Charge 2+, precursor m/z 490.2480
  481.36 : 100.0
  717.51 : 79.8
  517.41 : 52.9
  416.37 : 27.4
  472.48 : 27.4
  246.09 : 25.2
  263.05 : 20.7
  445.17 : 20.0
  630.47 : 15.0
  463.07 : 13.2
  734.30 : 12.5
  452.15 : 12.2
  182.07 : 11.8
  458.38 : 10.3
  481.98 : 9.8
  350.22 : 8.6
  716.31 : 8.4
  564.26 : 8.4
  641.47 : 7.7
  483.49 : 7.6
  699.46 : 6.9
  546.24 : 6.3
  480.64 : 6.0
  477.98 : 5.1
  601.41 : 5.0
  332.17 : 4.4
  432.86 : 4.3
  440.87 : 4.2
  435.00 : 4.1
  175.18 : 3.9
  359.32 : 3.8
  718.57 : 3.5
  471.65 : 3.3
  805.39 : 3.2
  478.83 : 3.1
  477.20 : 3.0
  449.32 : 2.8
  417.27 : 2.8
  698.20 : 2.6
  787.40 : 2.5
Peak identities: y(1) = 175.18 | y(2) = 246.09 | b(2) = 263.05 | b(3)-H2O = 332.17 | b(3) = 350.22 | y(3) = 359.32 | y(4) = 416.37 | y(4) M+1 = 417.27 | y(8)²⁺ = 432.86 | b(4)-H2O = 445.17 | b(4) = 463.07 | prec-H2O²⁺ = 481.36 | y(5) = 517.41 | b(5)-H2O = 546.24 | b(5) = 564.26 | y(6) = 630.47 | y(7)-H2O = 699.46 | b(7)-H2O = 716.31 | y(7) = 717.51 | y(7) M+1 = 718.57 | b(7) = 734.30 | b(8)-H2O = 787.40 | b(8) = 805.39
Ranking:
1. DM(ox)SLTGIAR | 0.99
PTMs: oxidation on M2
Formula: C39H70N12O15S
Monoisotopic mass: 978.4804 Da
Mass error: +1.0 ppm
Bond coverage: 8 of 8
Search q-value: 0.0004
Protein: ATP synthase subunit f, mitochondrial (A0A8W8NDX9)
Protein positions: 54-62
Taxon: Magallana gigas
Observed mass: 978.481 Da
Stretches of unproven order: none

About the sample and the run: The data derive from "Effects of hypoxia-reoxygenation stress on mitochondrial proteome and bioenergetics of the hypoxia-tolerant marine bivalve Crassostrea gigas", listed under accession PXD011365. Biological source: Magallana gigas. The sample: material: gill mitochondria. Proteolysis was carried out with trypsin. Fragmented by CID. Fragment tolerance: 0.5 m/z.